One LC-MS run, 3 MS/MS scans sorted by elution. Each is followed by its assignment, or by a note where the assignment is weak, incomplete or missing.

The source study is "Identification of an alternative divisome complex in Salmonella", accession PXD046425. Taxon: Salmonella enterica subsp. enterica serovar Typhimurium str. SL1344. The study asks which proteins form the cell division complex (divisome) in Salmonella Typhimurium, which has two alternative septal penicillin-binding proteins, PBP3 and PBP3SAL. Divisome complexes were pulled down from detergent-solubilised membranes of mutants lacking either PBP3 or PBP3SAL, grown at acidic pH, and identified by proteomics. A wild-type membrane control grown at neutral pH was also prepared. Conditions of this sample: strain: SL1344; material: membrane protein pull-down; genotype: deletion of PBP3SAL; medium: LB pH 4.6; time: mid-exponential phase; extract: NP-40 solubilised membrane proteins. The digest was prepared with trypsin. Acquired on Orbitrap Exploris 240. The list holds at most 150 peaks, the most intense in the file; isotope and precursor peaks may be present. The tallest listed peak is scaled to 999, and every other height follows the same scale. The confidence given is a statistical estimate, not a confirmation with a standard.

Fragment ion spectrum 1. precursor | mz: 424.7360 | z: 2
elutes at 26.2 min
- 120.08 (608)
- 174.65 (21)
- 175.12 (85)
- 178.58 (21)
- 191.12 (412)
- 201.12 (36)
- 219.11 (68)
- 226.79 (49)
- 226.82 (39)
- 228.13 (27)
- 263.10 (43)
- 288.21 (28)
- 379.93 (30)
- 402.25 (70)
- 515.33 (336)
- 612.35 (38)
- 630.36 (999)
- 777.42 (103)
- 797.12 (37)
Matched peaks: y5 (630.36), F immonium (120.08), a2 (191.12), y4 (515.33), y6 (777.42), y1 (175.12), y3 (402.25), b2 (219.11), int(FD) (263.10), y5-H2O (612.35), y2 (288.21), int(LN) (228.13)
Proposed peptide: AFDLNLR (prob. 0.99)
Mods: none; Precursor mass error: +2.6 ppm; Cleavages seen: 6 of 6; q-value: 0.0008

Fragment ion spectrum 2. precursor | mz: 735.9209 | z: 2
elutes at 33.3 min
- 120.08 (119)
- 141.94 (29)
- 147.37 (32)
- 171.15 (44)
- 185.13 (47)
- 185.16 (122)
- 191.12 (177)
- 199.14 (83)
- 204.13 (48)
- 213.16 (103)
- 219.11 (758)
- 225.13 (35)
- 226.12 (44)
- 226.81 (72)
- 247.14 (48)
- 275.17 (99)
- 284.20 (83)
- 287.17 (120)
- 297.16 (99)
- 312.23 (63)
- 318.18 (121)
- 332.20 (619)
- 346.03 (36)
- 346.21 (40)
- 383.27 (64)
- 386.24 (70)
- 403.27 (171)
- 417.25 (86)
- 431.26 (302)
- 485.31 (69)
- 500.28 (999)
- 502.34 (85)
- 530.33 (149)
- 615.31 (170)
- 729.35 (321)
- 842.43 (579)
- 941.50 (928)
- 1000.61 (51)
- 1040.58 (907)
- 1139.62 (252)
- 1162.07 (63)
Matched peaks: y5 (500.28), y9 (941.50), y10 (1040.58), b2 (219.11), b3 (332.20), y8 (842.43), y7 (729.35), b4 (431.26), a2 (191.12), y6 (615.31), b5 (530.33), int(LV-CO) (185.16), F immonium (120.08), int(LV) (213.16), y3 (275.17), int(PQA) (297.16), a5 (502.34), int(ALV) (284.20), int(VV) (199.14), int(ALVV) (383.27), int(LVV) (312.23), y2 (204.13), int(AL) (185.13), int(VV-CO) (171.15), int(PQ) (226.12)
Proposed peptide: FALVVVINDPQAGK (prob. 0.99)
Mods: none; Precursor mass error: +2.1 ppm; Cleavages seen: 10 of 13; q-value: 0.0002

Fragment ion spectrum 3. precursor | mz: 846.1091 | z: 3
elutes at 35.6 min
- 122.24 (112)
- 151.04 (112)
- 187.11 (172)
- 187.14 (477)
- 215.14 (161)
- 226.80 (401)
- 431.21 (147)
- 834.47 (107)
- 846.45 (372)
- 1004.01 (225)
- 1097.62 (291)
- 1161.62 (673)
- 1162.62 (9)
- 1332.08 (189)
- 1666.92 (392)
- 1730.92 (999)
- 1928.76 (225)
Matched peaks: y16 (1730.92), y10 (1161.62), a2 (187.14), y10-CH4SO (1097.62), y18^2+ (1004.01), b2 (215.14), b4 (431.21), y7 (834.47), y10 isotope (1162.62)
Proposed peptide: TITDVFEPGSTVKPMVVM[Oxidation]TALQR (prob. 0.80) / TITDVFEPGSTVKPM[Oxidation]VVMTALQR (prob. 0.10)
Same sequence; the site is what is uncertain.